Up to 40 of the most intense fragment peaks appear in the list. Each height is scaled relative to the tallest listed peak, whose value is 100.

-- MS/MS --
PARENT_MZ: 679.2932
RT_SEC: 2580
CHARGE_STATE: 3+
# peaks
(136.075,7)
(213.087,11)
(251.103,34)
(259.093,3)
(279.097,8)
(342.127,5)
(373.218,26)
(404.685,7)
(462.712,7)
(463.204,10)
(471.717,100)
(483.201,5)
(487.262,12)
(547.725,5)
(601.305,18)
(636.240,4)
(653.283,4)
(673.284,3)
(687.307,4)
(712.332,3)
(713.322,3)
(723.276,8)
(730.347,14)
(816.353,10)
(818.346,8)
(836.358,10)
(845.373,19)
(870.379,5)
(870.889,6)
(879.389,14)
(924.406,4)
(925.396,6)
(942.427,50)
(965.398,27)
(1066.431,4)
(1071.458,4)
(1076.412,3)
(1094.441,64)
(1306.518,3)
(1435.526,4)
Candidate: DYYGHSIEEPDENNPTR - 99%
PTMs: none; Chemical formula: C86H122N24O34; Monoisotopic mass: 2034.8555 Da; Precursor error: +1.1 ppm; Matched intensity: 91%; Backbone bonds with an ion: 11 of 16; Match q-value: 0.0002; Measured neutral mass: 2034.858 Da; Residues the ladder does not order: D1-Y2, Y3-H5, P15-R17
Annotation: 373.218 -> y3, 487.262 -> y4, 601.305 -> y5, 730.347 -> y6, 845.373 -> y7, 942.427 -> y8, 471.717 -> y8++, 879.389 -> y15++, 279.097 -> b2, 636.240 -> b5, 723.276 -> b6, 836.358 -> b7, 965.398 -> b8, 483.201 -> b8++, 1094.441 -> b9, 547.725 -> b9++, 1306.518 -> b11, 712.332 -> y6-H2O, 713.322 -> y6-NH3, 925.396 -> y8-NH3, 462.712 -> y8-H2O++, 463.204 -> y8-NH3++, 870.379 -> y15-H2O++, 818.346 -> b7-H2O, 251.103 -> a2, 673.284 -> precursor-H2O+++, 213.087 -> internal PD, 259.093 -> internal EE, 342.127 -> internal EPD, 136.075 -> immonium Y

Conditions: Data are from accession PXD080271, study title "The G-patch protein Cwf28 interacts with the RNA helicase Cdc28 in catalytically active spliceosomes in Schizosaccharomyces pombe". organism=Schizosaccharomyces pombe. Sample details: strain: h- cwf28-TAP::KanMX4; genotype: Cwf28 C-terminally TAP-tagged; material: tandem affinity purification eluate from cells; treatment: bait: Cwf28-TAP; medium: YE + 5S, 32 °C; extract: tandem affinity purification, tryptic digest. Protein digestion was performed with trypsin. The mass spectrometer used was LTQ Orbitrap Elite, with HCD as the fragmentation method.